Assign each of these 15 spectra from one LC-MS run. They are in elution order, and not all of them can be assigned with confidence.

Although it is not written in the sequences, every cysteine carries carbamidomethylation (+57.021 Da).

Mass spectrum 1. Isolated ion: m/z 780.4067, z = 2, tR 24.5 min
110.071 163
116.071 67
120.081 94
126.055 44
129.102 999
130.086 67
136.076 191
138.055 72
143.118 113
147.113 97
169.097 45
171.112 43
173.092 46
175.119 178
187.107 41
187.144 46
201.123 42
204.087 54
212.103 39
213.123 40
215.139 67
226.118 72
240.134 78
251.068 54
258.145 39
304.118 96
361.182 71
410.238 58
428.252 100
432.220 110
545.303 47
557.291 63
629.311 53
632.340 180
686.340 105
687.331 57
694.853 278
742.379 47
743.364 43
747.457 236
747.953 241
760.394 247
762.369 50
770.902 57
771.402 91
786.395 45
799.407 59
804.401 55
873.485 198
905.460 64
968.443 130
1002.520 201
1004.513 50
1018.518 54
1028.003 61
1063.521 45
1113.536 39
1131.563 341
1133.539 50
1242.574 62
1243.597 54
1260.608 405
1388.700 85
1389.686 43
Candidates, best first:
1) GIKEEELQSIAGER with an M+1 precursor (99%)
PTMs: none
Chemical formula: C65H111N19O25
Identified fragments: 143.118 [a2], 171.112 [b2], 175.119 [y1], 201.123 [internal SI], 240.134 [internal KE-H2O], 258.145 [internal KE], 361.182 [y3], 410.238 [b4-H2O], 428.252 [b4], 432.220 [y4], 545.303 [y5], 557.291 [b5], 632.340 [y6], 686.340 [b6], 694.853 [y12 2+], 742.379 [y7-H2O], 743.364 [y7-NH3], 760.394 [y7], 770.902 [p-H2O 2+], 771.402 [p-NH3 2+], 873.485 [y8], 1002.520 [y9], 1131.563 [y10], 1260.608 [y11], 1388.700 [y12]

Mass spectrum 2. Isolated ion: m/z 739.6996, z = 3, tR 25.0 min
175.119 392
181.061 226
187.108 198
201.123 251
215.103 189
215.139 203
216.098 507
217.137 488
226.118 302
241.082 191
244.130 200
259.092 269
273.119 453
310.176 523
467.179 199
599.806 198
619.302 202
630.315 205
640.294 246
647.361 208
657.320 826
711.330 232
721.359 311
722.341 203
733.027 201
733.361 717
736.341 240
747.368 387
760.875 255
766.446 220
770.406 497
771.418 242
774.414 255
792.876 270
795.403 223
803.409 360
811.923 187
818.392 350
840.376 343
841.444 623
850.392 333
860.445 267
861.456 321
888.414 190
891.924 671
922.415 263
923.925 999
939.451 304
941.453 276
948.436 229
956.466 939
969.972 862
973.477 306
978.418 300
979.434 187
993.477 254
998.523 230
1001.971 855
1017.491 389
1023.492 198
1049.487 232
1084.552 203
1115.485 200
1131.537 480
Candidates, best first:
1) RLEEELADKNDQYTSLYK with an M+2 precursor (90%)
PTMs: none
Chemical formula: C96H151N25O35
Identified fragments: 310.176 [y2], 599.806 [b10 2+], 630.315 [y10 2+], 640.294 [b5-NH3], 657.320 [b5], 721.359 [b12 2+], 733.027 [p-H2O 3+], 733.361 [p-NH3 3+], 770.406 [b6], 774.414 [y6], 841.444 [b7], 888.414 [b15-NH3 2+], 939.451 [b8-NH3], 956.466 [b8], 1017.491 [y8], 1084.552 [b9], 1131.537 [y9]

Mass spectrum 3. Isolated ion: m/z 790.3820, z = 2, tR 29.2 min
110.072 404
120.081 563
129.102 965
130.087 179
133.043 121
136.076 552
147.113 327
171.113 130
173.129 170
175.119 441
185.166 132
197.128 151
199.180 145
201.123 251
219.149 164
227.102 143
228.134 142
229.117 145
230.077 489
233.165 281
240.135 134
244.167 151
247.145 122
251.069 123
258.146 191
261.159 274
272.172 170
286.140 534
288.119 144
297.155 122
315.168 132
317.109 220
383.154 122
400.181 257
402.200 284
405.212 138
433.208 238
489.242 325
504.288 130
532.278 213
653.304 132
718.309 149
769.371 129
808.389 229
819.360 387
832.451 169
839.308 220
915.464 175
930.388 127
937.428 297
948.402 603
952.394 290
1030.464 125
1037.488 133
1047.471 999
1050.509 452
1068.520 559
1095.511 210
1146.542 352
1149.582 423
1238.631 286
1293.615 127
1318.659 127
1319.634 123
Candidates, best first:
1) GDIFVVETNDGQER with an M+1 precursor (90%)
PTMs: none
Chemical formula: C66H103N19O26
Identified fragments: 120.081 [imm F], 175.119 [y1], 258.146 [a3], 286.140 [b3], 405.212 [a4], 433.208 [b4], 489.242 [y4], 532.278 [b5], 718.309 [y6], 819.360 [y7], 930.388 [y8-H2O], 948.402 [y8], 1047.471 [y9], 1146.542 [y10], 1293.615 [y11]

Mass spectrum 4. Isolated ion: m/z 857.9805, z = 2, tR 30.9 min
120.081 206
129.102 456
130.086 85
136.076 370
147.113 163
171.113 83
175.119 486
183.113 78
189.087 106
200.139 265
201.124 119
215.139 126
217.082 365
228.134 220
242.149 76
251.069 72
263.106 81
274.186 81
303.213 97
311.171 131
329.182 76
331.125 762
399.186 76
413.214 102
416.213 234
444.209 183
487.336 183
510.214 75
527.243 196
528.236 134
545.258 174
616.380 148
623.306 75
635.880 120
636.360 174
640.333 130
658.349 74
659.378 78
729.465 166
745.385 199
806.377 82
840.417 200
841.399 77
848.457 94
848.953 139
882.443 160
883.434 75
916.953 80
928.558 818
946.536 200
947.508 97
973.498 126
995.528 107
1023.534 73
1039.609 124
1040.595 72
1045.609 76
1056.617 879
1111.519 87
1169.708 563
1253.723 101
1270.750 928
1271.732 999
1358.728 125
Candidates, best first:
1) SENITLQAQIEALKR with an M+1 precursor (99%)
PTMs: none
Chemical formula: C73H128N22O25
Identified fragments: 175.119 [y1], 189.087 [a2], 200.139 [internal NI-CO], 215.139 [internal IT], 217.082 [b2], 228.134 [internal NI], 242.149 [internal LQ], 303.213 [y2], 311.171 [internal NIT-H2O], 329.182 [internal NIT], 331.125 [b3], 416.213 [a4], 444.209 [b4], 487.336 [y4], 527.243 [b5-H2O], 528.236 [b5-NH3], 545.258 [b5], 616.380 [y5], 635.880 [y11 2+], 640.333 [b6-H2O], 658.349 [b6], 729.465 [y6], 840.417 [b8-NH3], 928.558 [y8], 1056.617 [y9], 1169.708 [y10], 1253.723 [y11-NH3], 1270.750 [y11]

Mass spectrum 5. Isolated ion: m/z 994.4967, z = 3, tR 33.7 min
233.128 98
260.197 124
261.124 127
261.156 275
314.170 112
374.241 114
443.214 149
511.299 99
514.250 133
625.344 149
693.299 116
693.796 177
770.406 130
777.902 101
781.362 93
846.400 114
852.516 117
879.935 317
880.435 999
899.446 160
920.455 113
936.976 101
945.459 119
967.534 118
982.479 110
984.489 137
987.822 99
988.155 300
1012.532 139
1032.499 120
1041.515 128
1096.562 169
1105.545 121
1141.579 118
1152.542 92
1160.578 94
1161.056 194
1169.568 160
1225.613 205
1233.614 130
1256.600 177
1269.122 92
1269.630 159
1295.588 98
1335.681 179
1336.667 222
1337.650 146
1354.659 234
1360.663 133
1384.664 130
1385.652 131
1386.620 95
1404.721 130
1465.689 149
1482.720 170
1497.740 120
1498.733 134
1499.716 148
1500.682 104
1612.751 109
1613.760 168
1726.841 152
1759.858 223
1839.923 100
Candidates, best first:
1) ALEEAKQELEDQLQEEEDKVNHLNK with an M+2 precursor (99%)
PTMs: none
Chemical formula: C125H203N35O49
Identified fragments: 261.156 [y2], 314.170 [b3], 374.241 [y3], 443.214 [b4], 511.299 [y4], 514.250 [b5], 625.344 [y5], 770.406 [b7], 852.516 [y7], 899.446 [b8], 967.534 [y8], 987.822 [p-H2O 3+], 988.155 [p-NH3 3+], 1012.532 [b9], 1032.499 [y17-NH3 2+], 1096.562 [y9], 1105.545 [y18 2+], 1141.579 [b10], 1161.056 [y19-NH3 2+], 1169.568 [y19 2+], 1225.613 [y10], 1233.614 [y20 2+], 1256.600 [b11], 1269.122 [y21 2+], 1269.630 [y21 2+ isotope], 1336.667 [y11-H2O], 1337.650 [y11-NH3], 1354.659 [y11], 1384.664 [b12], 1465.689 [y12-NH3], 1482.720 [y12], 1497.740 [b13], 1498.733 [b13 isotope]

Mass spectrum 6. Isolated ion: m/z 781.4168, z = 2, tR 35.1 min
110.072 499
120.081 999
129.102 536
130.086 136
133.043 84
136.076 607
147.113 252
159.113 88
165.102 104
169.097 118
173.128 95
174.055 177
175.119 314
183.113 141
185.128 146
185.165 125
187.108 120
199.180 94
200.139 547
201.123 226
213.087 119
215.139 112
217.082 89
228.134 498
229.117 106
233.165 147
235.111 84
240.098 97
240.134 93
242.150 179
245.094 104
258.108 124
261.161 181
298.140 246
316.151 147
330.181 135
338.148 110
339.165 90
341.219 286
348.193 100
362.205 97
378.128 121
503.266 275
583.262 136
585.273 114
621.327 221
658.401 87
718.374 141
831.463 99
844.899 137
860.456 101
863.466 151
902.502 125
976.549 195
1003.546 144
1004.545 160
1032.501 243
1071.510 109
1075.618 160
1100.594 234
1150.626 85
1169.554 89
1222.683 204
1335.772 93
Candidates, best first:
1) VSELQTALDAAVQSK with an M+2 precursor (85%)
2) other (15%)
PTMs: none
Chemical formula: C66H114N18O25
Identified fragments: 129.102 [y1-H2O], 130.086 [y1-NH3], 147.113 [y1], 159.113 [a2], 169.097 [b2-H2O], 187.108 [b2], 298.140 [b3-H2O], 316.151 [b3], 362.205 [y3], 718.374 [y7], 831.463 [y8], 902.502 [y9], 1003.546 [y10], 1004.545 [y10 isotope]

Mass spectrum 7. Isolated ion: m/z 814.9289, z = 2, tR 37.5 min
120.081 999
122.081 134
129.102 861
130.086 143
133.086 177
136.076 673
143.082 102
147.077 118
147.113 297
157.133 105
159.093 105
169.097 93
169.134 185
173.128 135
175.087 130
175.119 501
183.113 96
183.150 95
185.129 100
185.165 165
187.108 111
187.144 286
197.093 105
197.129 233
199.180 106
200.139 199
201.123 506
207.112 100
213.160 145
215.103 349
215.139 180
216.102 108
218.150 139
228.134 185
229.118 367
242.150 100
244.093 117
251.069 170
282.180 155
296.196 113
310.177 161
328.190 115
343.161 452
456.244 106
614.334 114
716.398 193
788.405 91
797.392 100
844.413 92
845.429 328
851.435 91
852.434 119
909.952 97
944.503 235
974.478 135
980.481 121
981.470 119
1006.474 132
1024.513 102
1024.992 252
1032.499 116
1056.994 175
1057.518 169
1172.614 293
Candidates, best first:
1) DLNIDLVEGQEALAK with an M+1 precursor (99%)
PTMs: none
Chemical formula: C70H118N18O26
Identified fragments: 129.102 [y1-H2O], 130.086 [y1-NH3], 147.113 [y1], 200.139 [y2-H2O], 201.123 [a2], 218.150 [y2], 229.118 [b2], 343.161 [b3], 456.244 [b4], 716.398 [y7], 845.429 [y8], 944.503 [y9], 1172.614 [y11]

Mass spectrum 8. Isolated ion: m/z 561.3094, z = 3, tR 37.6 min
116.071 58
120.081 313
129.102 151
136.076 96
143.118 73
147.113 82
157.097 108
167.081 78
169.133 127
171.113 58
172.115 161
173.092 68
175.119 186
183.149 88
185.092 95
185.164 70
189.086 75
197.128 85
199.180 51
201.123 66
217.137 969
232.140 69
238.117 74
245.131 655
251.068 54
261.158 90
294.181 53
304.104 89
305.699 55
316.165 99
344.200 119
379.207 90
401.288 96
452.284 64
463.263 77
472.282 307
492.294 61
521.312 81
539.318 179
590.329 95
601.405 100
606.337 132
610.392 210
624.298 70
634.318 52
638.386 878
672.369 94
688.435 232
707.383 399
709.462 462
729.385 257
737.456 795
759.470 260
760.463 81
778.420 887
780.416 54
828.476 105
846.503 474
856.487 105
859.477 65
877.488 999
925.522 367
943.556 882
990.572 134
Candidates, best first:
1) DTGGPITIPVGPETLGR with an M+2 precursor (70%)
2) other (30%)
Identified fragments: 175.119 [y1], 189.086 [a2], 232.140 [y2], 463.263 [y9 2+], 624.298 [b7-H2O], 672.369 [y6], 729.385 [y7], 925.522 [y9]

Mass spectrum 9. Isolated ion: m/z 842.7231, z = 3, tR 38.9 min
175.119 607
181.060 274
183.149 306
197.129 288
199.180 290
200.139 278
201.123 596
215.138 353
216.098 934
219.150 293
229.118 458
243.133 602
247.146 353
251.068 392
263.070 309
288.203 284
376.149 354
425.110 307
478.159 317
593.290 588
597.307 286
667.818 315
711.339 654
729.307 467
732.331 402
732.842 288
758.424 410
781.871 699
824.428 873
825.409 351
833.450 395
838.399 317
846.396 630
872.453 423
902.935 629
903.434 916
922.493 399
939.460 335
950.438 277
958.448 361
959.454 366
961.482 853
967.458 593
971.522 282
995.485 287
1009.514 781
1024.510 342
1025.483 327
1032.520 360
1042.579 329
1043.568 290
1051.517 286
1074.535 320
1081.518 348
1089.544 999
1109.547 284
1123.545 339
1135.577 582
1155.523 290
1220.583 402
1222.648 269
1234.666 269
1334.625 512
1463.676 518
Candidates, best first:
1) SQM[Oxidation]DLELEVENMGAHLNAYTSR with an M+2 precursor (99%)
PTMs: oxidation on M3
Chemical formula: C104H166N30O39S2
Identified fragments: 175.119 [y1], 201.123 [internal DL-CO], 215.138 [internal LE-CO], 216.098 [b2], 229.118 [internal DL], 243.133 [internal LE], 263.070 [internal M[Oxidation]D], 478.159 [b4], 667.818 [y12 2+], 711.339 [y6], 732.331 [y13 2+], 781.871 [y14 2+], 824.428 [y7], 846.396 [y15 2+], 902.935 [y16 2+], 903.434 [y16 2+ isotope], 958.448 [y17-H2O 2+], 961.482 [y8], 967.458 [y17 2+], 1032.520 [y9], 1081.518 [y19 2+], 1089.544 [y10], 1220.583 [y11], 1334.625 [y12], 1463.676 [y13]

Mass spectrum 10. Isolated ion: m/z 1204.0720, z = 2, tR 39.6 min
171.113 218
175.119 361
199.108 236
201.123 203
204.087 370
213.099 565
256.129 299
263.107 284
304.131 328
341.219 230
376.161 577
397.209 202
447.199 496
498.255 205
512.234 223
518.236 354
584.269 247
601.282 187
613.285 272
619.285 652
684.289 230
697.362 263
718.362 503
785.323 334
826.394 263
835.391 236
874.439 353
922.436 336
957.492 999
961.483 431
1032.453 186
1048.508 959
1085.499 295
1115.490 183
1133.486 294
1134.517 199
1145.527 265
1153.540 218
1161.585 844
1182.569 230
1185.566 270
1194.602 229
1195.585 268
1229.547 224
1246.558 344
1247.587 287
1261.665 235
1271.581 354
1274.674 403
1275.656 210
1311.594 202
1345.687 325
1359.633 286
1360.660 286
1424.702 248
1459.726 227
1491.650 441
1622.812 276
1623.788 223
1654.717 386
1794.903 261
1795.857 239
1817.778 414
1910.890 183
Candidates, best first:
1) TPGIEDGDYNAIISSGVVTAAYGH (99%)
PTMs: none
Chemical formula: C105H159N27O38
Identified fragments: 171.113 [a2], 199.108 [b2], 201.123 [internal IS], 213.099 [y2], 256.129 [b3], 376.161 [y3], 397.209 [internal PGIE], 447.199 [y4], 498.255 [b5], 512.234 [internal PGIED], 518.236 [y5], 601.282 [y6-H2O], 613.285 [b6], 619.285 [y6], 718.362 [y7], 785.323 [b8], 874.439 [y9], 961.483 [y10], 1048.508 [y11], 1133.486 [b11], 1153.540 [y23 2+], 1161.585 [y12], 1229.547 [b12-NH3], 1246.558 [b12], 1274.674 [y13], 1345.687 [y14], 1359.633 [b13], 1459.726 [y15], 1622.812 [y16]

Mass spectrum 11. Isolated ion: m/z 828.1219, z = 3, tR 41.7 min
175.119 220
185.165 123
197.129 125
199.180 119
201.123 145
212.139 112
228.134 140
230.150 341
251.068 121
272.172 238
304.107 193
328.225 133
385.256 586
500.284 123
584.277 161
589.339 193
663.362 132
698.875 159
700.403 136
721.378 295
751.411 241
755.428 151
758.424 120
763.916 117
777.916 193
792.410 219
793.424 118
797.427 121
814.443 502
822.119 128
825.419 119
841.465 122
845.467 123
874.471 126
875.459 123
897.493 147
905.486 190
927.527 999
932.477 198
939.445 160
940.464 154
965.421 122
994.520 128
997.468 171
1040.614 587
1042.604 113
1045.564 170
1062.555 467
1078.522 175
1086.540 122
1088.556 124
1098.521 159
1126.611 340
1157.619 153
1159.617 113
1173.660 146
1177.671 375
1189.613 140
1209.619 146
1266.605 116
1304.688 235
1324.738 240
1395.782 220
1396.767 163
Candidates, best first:
1) TKKSDEAVNLAFHILNTVDIPR with an M+1 precursor (99%)
PTMs: none
Chemical formula: C110H181N31O34
Identified fragments: 175.119 [y1], 201.123 [internal TV], 212.139 [b2-H2O], 228.134 [internal NL], 230.150 [b2], 272.172 [y2], 385.256 [y3], 500.284 [y4], 589.339 [y10 2+], 700.403 [y6], 721.378 [b13 2+], 751.411 [y20 3+], 777.916 [b14 2+], 814.443 [y7], 822.119 [p-NH3 3+], 927.527 [y8], 1040.614 [y9], 1062.555 [y19 2+], 1126.611 [y20 2+], 1157.619 [b11], 1177.671 [y10], 1304.688 [b12], 1324.738 [y11], 1395.782 [y12]

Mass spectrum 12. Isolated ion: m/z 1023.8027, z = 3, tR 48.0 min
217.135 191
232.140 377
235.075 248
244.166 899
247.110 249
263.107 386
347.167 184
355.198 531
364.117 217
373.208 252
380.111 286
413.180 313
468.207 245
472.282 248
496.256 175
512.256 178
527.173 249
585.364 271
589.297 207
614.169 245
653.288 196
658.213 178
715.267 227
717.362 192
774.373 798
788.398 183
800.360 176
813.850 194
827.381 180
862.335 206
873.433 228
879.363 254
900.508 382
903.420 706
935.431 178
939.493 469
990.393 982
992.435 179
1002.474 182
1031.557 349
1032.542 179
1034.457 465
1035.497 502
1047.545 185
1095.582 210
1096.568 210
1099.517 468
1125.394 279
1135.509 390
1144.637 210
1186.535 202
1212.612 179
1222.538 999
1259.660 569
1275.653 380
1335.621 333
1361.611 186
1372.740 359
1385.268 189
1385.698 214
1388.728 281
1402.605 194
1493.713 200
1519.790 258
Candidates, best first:
1) GFGYVEFNSIEDAQSAISTM[Oxidation]EGQELDGR with an M+3 precursor (85%)
2) other (15%)
PTMs: oxidation on M20
Chemical formula: C130H196N34O50S
Identified fragments: 232.140 [y2], 347.167 [y3], 589.297 [y5], 653.288 [b6], 717.362 [y6], 774.373 [y7], 800.360 [b7], 903.420 [y8]

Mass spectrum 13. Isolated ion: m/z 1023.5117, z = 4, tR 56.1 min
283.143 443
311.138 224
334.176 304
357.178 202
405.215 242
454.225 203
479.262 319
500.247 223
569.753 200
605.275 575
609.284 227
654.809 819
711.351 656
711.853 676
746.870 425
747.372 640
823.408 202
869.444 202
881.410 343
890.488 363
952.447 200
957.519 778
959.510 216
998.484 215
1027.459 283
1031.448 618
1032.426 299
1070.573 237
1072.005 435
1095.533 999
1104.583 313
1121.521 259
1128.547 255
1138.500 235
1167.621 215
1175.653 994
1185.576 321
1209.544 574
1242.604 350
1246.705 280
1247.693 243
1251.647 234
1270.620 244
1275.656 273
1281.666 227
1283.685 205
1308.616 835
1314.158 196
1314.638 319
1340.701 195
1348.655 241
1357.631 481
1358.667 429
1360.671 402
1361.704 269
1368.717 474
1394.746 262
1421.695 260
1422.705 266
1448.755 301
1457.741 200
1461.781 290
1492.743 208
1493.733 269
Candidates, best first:
1) YIGAPVDFEELNLSGLNLSDEDTFSDTLEDVVTSVKR with an M+3 precursor (85%)
2) other (15%)
PTMs: none
Chemical formula: C179H279N43O66
Identified fragments: 334.176 [b3], 405.215 [b4], 1072.005 [y19 2+], 1121.521 [b10], 1128.547 [y20 2+], 1185.576 [y21 2+], 1246.705 [y11], 1270.620 [y23 2+], 1314.158 [y24 2+], 1348.655 [b12], 1361.704 [y12], 1448.755 [y13]

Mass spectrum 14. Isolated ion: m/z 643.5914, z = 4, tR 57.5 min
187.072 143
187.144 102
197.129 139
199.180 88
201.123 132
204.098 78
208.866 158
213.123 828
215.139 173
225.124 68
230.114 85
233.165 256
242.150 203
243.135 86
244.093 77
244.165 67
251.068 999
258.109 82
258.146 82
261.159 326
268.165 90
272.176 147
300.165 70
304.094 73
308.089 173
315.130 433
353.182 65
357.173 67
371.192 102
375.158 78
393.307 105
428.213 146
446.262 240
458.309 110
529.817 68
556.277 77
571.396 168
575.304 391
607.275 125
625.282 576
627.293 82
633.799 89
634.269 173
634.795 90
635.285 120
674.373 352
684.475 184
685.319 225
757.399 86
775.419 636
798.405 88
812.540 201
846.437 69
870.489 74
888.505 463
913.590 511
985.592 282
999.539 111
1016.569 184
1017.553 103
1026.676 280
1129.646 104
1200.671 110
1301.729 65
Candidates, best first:
1) DAQIQELNNELTALQLTVEGLEK with an M+2 precursor (95%)
PTMs: none
Chemical formula: C110H185N29O41
Identified fragments: 187.072 [b2], 258.146 [y2-H2O], 315.130 [b3], 353.182 [internal IQE-H2O], 371.192 [internal IQE], 428.213 [b4], 446.262 [y4], 556.277 [b5], 575.304 [y5], 674.373 [y6], 685.319 [b6], 757.399 [y7-H2O], 775.419 [y7], 798.405 [b7], 870.489 [y8-H2O], 888.505 [y8], 999.539 [y9-NH3], 1016.569 [y9], 1129.646 [y10], 1200.671 [y11], 1301.729 [y12]

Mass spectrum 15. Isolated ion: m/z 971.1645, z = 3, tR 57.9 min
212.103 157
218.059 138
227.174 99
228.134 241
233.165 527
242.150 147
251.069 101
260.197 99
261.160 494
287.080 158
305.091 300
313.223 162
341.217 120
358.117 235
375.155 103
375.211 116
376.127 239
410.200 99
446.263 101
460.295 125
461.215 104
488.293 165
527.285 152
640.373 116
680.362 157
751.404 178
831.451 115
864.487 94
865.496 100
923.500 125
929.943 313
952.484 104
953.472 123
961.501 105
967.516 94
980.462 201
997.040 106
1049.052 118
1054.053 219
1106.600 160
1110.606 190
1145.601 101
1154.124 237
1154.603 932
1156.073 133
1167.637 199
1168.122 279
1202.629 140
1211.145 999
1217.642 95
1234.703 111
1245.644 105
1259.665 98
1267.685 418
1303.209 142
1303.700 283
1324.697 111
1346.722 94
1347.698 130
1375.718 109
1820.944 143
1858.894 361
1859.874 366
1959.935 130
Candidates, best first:
1) AGLADVIIVVTPEEEEEFFFELTGKK with an M+1 precursor (60%)
2) other (40%)
Identified fragments: 242.150 [b3], 410.200 [b5-H2O], 527.285 [b6], 640.373 [b7], 929.943 [y15 2+], 980.462 [y16 2+], 1245.644 [y10], 1858.894 [y15], 1959.935 [y16]

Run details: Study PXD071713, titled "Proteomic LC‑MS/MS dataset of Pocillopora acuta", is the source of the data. The sample derives from Pocillopora acuta. Sample conditions: material: whole larvae (pool of 10); time: planula larva. Proteins were cut into peptides with trypsin. Mass spectrometer: Q Exactive HF. Fragmentation method: HCD.